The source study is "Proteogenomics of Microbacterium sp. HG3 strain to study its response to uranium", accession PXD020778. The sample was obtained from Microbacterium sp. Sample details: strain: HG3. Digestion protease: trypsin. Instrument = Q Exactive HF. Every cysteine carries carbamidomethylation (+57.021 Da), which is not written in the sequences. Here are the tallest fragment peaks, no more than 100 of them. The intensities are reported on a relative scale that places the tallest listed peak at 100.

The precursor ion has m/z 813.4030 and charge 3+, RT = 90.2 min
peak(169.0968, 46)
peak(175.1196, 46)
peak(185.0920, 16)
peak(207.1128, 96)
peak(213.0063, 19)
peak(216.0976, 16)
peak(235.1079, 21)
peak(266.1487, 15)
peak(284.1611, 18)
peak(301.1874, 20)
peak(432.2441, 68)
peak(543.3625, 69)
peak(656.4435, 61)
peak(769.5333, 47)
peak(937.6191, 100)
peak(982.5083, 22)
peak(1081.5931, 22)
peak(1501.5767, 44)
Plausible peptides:
1. SFESNPHAADDGSADPALLAALLR (0.90)
Elemental formula: C105H164N30O37
Monoisotopic mass: 2437.1874 Da
Mass error: -0.1 ppm
Labelled peaks: int(PA) = 169.0968, y1 = 175.1196, a2 = 207.1128, int(GSA) = 216.0976, b2 = 235.1079, y5 = 543.3625, y6 = 656.4435, y7 = 769.5333, y9 = 937.6191, b15 = 1501.5767